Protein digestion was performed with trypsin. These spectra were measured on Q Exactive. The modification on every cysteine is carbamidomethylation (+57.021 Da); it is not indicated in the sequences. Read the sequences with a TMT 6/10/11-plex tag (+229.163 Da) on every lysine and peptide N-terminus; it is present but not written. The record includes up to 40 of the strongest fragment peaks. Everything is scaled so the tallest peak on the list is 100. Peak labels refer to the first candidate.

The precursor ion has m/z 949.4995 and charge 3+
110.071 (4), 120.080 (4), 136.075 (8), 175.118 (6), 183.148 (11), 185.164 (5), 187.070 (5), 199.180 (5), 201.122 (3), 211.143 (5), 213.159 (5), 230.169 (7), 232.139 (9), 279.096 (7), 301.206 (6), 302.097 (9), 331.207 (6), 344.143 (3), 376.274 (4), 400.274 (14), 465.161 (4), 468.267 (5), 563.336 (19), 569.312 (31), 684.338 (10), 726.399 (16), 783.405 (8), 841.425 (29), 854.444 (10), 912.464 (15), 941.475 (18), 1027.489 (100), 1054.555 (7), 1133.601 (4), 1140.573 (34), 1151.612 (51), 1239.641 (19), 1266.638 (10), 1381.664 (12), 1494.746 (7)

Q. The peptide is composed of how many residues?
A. Length: 24 residues.

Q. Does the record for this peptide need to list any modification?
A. No, nothing to report.

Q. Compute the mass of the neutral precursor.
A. 2845.477 Da, calculated as (m/z − 1.00728) × 3.

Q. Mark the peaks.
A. b7+ (1027.489), y11+ (1151.612), b8+ (1140.573), y5+ (569.312), b5+ (841.425), b3+ (563.336), b9+ (1239.641), y9+ (941.475), b4+ (726.399), b6+ (912.464), b2+ (400.274), y13+ (1381.664), internal PL-CO (183.148), y6+ (684.338), y8+ (854.444), y12+ (1266.638), y2+ (232.139), internal DAD (302.097), y7+ (783.405), imm(Y) (136.075), y14+ (1494.746), y10+ (1054.555), internal YD (279.096), intact tag (230.169), y1+ (175.118), b1+ (301.206), y3+ (331.207), internal IV (213.159), internal IV-CO (185.164), internal PL (211.143), internal DA (187.070), y4+ (468.267), imm(H) (110.071), internal YDAD (465.161), y11-H2O+ (1133.601), internal LDD (344.143), internal LS (201.122)

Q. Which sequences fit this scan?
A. AVYYDADIVLLDDPLSAVDTHVGR - 0.99